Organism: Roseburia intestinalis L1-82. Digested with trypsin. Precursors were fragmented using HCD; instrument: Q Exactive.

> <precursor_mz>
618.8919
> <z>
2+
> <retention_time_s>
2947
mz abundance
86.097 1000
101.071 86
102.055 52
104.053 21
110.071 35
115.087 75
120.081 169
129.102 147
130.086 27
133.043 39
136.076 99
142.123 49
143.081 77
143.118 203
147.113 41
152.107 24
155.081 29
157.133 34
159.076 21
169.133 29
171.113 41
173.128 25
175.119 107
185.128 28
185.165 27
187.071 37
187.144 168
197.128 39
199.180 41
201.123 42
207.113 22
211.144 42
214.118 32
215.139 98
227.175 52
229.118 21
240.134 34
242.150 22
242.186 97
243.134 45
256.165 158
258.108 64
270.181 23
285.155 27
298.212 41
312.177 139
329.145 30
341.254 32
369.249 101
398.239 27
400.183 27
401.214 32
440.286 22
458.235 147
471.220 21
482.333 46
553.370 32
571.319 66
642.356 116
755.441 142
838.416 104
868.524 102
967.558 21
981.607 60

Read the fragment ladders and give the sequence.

Neutral precursor mass: 1235.769 Da, from m/z 618.8919 at charge 2+.

Stepping through the y ions from the C-terminus, beginning from water plus a proton (19.018):
y1 175.119: +156.101 = R
y3 401.214: +226.095 = a gap that may be E + P (this step gives no order)
y4 458.235: +57.021 = G
y5 571.319: +113.084 = L/I
y6 642.356: +71.037 = A
y7 755.441: +113.085 = L/I
y8 868.524: +113.083 = L/I
y9 981.607: +113.083 = L/I
Final y -> MH+: 255.17 = a gap that may be R + V (this step gives no order)

b series, read from the N-terminus, starting from a proton (1.007):
b2 143.081: +142.074 = a gap consistent with A + A
b3 256.165: +113.084 = L/I
b4 369.249: +113.084 = L/I
b5 482.333: +113.084 = L/I

Combined: <gap 142.074>LLLLALG<gap 226.095>R. These steps give only the mass of each gap. L is written for L/I.

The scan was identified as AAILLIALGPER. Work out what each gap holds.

AA weighs 142.074, for the gap of 142.074.
PE weighs 226.095, for the gap of 226.095.
Peptide mass: 1235.760 Da (calculated).

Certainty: 99%
Fragment annotation:
  86.097 immonium L/I
  102.055 immonium E
  115.087 a2
  143.081 b2
  143.118 LG-CO internal
  155.081 GP internal
  157.133 AI-CO internal
  171.113 LG internal
  175.119 y1
  185.128 AI internal
  199.180 IL-CO internal
  227.175 IL internal
  242.150 ALG internal
  256.165 b3
  298.212 AIL internal
  341.254 a4
  369.249 b4
  401.214 y3
  458.235 y4
  482.333 b5
  571.319 y5
  642.356 y6
  755.441 y7
  868.524 y8
  981.607 y9
Likely also present: AADAAAAIGEGLQAFC(+57.02)IPGSVADHR (4+), giving b3 258.108, y2 312.177, b4 329.145, b5 400.183, b6 471.220, y8 838.416